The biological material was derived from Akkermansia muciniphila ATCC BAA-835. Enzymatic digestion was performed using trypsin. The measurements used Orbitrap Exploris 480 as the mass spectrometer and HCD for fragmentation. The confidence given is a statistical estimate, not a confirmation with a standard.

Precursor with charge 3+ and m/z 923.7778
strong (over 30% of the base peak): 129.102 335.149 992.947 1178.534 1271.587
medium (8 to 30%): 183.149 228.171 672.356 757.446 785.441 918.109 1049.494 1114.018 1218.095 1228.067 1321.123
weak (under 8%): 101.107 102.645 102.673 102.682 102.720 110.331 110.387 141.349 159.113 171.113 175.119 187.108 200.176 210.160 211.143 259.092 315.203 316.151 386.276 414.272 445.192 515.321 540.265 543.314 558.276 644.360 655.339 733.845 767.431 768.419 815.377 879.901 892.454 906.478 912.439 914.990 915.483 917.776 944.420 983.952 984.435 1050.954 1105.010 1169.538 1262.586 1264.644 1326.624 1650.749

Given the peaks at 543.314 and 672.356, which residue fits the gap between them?
That is a gap of 129.042, so it matches glutamate (E) (residue mass 129.043).

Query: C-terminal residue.
Residue: arginine (R).

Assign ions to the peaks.
  175.119 y1+
  335.149 y3+
  733.845 y14++
  815.377 y15++
  879.901 y16++
  944.420 y17++
  992.947 y18++
  1049.494 y19++
  1114.018 y20++
  1178.534 y21++
  1228.067 y22++
  1271.587 y23++
  1321.123 y24++
  228.171 b2+
  315.203 b3+
  414.272 b4+
  543.314 b5+
  672.356 b6+
  785.441 b7+
  1218.095 b22++
  984.435 y18-NH3++
  1105.010 y20-H2O++
  1262.586 y23-H2O++
  210.160 b2-H2O+
  211.143 b2-NH3+
  767.431 b7-H2O+
  768.419 b7-NH3+
  101.107 a1+
  200.176 a2+
  386.276 a4+
  515.321 a5+
  644.360 a6+
  757.446 a7+
  917.776 p-H2O+++
  918.109 p-NH3+++
  159.113 int. VS-CO
  171.113 int. LG
  187.108 int. VS
  259.092 int. EE
  316.151 int. SVE
  445.192 int. SVEE

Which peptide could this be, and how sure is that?
KVSVEELPEEYSGSMTLGRNLDGCR (high)